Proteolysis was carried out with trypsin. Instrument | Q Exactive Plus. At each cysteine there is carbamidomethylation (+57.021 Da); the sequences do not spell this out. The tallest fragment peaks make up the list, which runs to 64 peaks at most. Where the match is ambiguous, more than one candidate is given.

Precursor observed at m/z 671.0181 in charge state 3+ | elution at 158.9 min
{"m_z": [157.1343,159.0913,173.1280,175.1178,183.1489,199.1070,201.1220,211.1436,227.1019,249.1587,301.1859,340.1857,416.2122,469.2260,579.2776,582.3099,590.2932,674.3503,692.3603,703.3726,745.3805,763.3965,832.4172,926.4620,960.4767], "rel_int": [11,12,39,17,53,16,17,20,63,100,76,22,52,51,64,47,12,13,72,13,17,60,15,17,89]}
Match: YIPELEIINYALYN(deam)GPK
Confidence in the match: strong
Mods: deamidation on N14; Calculated monoisotopic mass: 2010.0350 Da; Precursor error: -1.3 ppm; Intensity explained: 75%; Order not fixed by the main ion series: Y1-E6, I7-N9, G15-K17
Labelled peaks: int. IP-CO at 183.15; int. PE-CO at 199.11; int. IP at 211.14; int. PE at 227.10; a2 at 249.16; y3 at 301.19; int. IPE at 340.19; y4 at 416.21; int. PELE at 469.23; y5 at 579.28; int. PELEI at 582.31; y6 at 692.36; b6 at 745.38; y7 at 763.40; y8 at 926.46